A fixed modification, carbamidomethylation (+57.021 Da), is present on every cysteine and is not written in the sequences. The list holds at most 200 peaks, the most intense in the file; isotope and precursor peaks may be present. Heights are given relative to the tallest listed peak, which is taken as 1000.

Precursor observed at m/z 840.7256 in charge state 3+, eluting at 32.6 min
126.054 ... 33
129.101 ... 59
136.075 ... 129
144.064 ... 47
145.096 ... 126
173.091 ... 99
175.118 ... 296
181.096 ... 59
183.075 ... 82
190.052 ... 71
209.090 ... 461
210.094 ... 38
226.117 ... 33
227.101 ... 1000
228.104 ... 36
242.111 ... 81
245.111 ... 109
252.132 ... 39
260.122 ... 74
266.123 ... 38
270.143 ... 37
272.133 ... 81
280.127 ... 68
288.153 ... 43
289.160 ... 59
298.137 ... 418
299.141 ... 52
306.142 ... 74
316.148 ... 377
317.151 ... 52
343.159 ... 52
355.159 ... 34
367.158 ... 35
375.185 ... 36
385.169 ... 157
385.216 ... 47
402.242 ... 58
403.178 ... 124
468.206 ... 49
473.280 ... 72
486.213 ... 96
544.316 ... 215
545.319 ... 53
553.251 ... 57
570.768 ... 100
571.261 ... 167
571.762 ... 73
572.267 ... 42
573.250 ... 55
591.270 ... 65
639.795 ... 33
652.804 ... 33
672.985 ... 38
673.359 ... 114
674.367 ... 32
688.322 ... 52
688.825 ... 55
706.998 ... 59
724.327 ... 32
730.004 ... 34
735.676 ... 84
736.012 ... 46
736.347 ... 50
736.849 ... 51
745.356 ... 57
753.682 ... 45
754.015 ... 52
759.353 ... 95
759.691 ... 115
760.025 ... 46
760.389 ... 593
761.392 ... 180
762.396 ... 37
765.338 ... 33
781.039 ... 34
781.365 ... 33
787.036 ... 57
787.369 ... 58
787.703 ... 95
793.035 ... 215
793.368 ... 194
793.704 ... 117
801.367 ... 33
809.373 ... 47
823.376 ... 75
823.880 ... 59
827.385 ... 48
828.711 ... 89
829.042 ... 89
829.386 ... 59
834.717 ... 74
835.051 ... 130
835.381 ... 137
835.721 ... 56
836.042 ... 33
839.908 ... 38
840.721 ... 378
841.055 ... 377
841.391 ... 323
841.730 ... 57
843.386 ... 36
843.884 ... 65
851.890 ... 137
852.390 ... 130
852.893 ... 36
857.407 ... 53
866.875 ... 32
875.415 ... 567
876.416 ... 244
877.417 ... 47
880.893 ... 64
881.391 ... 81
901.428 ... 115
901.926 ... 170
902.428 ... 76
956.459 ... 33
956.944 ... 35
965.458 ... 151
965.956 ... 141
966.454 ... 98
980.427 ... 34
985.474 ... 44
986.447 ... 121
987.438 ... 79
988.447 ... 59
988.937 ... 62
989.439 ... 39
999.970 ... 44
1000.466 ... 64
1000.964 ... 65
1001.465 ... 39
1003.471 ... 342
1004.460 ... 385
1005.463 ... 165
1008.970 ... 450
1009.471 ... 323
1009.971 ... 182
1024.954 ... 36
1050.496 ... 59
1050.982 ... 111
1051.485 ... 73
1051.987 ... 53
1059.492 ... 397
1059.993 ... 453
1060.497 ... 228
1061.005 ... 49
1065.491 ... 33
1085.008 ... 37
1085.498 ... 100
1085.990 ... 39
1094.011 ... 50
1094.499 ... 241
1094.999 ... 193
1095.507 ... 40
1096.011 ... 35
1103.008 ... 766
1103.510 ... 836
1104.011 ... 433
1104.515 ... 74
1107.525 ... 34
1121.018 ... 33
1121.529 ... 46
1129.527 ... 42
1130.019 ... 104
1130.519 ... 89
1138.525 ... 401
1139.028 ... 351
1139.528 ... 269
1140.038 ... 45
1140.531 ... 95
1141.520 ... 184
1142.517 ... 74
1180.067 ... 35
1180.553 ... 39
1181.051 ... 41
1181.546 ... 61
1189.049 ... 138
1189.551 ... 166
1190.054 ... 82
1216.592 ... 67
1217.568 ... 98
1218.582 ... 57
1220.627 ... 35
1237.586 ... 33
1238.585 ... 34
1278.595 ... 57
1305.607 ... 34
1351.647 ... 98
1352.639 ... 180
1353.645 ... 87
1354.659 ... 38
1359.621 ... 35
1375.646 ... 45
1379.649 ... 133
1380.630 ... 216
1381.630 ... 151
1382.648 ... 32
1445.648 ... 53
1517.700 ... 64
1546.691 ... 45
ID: [Carbamyl]-TTASTSQVRQNYHQDSEAAINR 0.99
Modified residues: carbamylation on the N-terminus; Molecular formula: C101H162N36O40; Calculated monoisotopic mass: 2519.1749 Da; Mass error: -7.9 ppm; Protein: Ferritin heavy chain (FTH1, P02794); Position in protein: 2-23; Residues whose order the peaks leave open: T1-N11
Explained peaks:
mz,ion
175.118,y1
289.160,y2
402.242,y3
473.280,y4
544.316,y5
673.359,y6
760.389,y7
875.415,y8
1003.471,y9
570.768,y10++
1217.568,b11
1380.630,b12
1517.700,b13
759.353,b13++
823.376,b14++
880.893,b15++
272.133,y2-NH3
385.216,y3-NH3
857.407,y8-H2O
986.447,y9-NH3
999.970,y17-NH3++
1050.496,y18-NH3++
1094.011,y19-NH3++
1129.527,y20-NH3++
801.367,b8-H2O
1352.639,a12
834.717,precursor-H2O+++
835.051,precursor-NH3+++
840.721,precursor+++
242.111,TAS-H2O internal
260.122,TAS internal
136.075,imm. Y
545.319,y5 M+1
674.367,y6 M+1
761.392,y7 M+1
762.396,y7 M+2
823.880,b14++ M+1
835.381,precursor-NH3+++ M+1
835.721,precursor-NH3+++ M+2
841.055,precursor+++ M+1
841.391,precursor+++ M+2
841.730,precursor+++ M+3
876.416,y8 M+1
877.417,y8 M+2
881.391,b15++ M+1
1000.466,y17-NH3++ M+1
1000.964,y17-NH3++ M+2
1001.465,y17-NH3++ M+3
1130.019,y20-NH3++ M+1
1130.519,y20-NH3++ M+2
1218.582,b11 M+1
1353.645,a12 M+1
1354.659,a12 M+2
1381.630,b12 M+1

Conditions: The analysed material came from Homo sapiens. The peptides come from proteins digested with trypsin. Frag. method: HCD.